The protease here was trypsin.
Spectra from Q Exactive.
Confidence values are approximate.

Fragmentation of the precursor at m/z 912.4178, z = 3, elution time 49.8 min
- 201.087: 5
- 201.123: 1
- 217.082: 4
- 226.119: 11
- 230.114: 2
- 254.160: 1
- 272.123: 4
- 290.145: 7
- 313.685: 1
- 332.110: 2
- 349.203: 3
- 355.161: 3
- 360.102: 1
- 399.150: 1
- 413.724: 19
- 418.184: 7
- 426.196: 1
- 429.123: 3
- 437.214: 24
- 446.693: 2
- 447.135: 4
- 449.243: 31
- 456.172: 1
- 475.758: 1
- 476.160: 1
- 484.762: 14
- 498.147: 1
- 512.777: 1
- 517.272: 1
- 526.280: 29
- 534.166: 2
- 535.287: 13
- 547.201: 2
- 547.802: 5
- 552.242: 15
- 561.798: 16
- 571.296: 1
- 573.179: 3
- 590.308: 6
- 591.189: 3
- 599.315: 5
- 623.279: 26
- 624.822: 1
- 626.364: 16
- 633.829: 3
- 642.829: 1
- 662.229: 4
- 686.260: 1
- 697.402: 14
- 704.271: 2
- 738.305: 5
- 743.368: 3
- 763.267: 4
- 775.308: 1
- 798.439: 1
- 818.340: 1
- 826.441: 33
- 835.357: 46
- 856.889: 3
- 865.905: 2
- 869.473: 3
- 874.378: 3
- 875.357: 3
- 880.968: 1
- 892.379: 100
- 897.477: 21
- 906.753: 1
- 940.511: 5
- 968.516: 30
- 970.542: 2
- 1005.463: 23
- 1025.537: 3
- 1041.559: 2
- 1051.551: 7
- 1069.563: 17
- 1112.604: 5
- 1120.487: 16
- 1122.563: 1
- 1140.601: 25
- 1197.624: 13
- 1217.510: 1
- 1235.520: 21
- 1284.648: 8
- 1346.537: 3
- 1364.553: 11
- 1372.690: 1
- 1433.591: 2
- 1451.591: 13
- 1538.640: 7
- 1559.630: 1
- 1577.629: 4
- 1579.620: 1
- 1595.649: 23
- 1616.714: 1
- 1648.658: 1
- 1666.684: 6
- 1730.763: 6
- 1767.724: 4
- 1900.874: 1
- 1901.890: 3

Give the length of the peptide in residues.
Peptide length = 27 residues.

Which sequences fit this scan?
#1 RPATTVAEAATAGSSEDDLGPDADFDR	99%

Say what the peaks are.
| m/z | ion |
|---|---|
| 290.145 | y2 |
| 437.214 | y3 |
| 552.242 | y4 |
| 623.279 | y5 |
| 738.305 | y6 |
| 835.357 | y7 |
| 418.184 | y7++ |
| 892.379 | y8 |
| 446.693 | y8++ |
| 1005.463 | y9 |
| 1120.487 | y10 |
| 1235.520 | y11 |
| 1364.553 | y12 |
| 1451.591 | y13 |
| 1595.649 | y15 |
| 1666.684 | y16 |
| 1767.724 | y17 |
| 254.160 | b2 |
| 626.364 | b6 |
| 313.685 | b6++ |
| 697.402 | b7 |
| 349.203 | b7++ |
| 826.441 | b8 |
| 413.724 | b8++ |
| 897.477 | b9 |
| 449.243 | b9++ |
| 968.516 | b10 |
| 484.762 | b10++ |
| 1069.563 | b11 |
| 535.287 | b11++ |
| 1140.601 | b12 |
| 1197.624 | b13 |
| 599.315 | b13++ |
| 1284.648 | b14 |
| 642.829 | b14++ |
| 1900.874 | b20 |
| 818.340 | y7-NH3 |
| 874.378 | y8-H2O |
| 875.357 | y8-NH3 |
| 1217.510 | y11-H2O |
| 1346.537 | y12-H2O |
| 1433.591 | y13-H2O |
| 1577.629 | y15-H2O |
| 1648.658 | y16-H2O |
| 475.758 | b10-H2O++ |
| 1051.551 | b11-H2O |
| 526.280 | b11-H2O++ |
| 561.798 | b12-H2O++ |
| 590.308 | b13-H2O++ |
| 633.829 | b14-H2O++ |
| 856.889 | b18-H2O++ |
| 1112.604 | a12 |
| 201.087 | int AE |
| 201.123 | int TV |
| 217.082 | int SE |
| 230.114 | int TAG |
| 272.123 | int AEA |
| 332.110 | int SED |
| 360.102 | int EDD |
| 399.150 | int PDAD |
| 447.135 | int SEDD |
| 1901.890 | b20 13C |

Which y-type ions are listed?
y2, y3, y4, y5, y6, y7, y8, y9, y10, y11, y12, y13, y15, y16 and y17.

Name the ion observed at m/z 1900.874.
The ion at m/z 1900.874 is b20, corresponding to the first 20 residues (RPATTVAEAATAGSSEDDLG), charge 1+.

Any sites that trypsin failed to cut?
No, none.